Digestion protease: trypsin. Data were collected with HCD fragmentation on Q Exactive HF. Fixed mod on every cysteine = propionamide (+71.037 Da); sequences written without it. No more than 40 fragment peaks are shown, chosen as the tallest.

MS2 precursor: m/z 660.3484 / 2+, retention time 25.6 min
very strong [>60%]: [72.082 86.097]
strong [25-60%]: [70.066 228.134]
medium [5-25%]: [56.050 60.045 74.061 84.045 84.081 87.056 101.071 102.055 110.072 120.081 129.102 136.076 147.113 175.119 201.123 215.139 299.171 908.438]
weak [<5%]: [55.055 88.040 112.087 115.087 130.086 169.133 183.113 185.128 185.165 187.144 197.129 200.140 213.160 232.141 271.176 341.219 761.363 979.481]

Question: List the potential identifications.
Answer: AGVIAFTGAYHGR, 99%

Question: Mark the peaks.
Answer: 72.082 [imm V], 74.061 [imm T], 86.097 [imm L/I], 101.071 [a(2)], 110.072 [imm H], 112.087 [imm R-17], 120.081 [imm F], 136.076 [imm Y], 175.119 [y(1)], 185.128 [internal-IA], 185.165 [internal-VI-28], 200.140 [a(3)], 213.160 [internal-VI], 228.134 [b(3)], 232.141 [y(2)], 341.219 [b(4)], 761.363 [y(7)], 908.438 [y(8)], 979.481 [y(9)]

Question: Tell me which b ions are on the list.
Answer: b3 and b4.

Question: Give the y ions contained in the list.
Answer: y1, y2, y7, y8 and y9.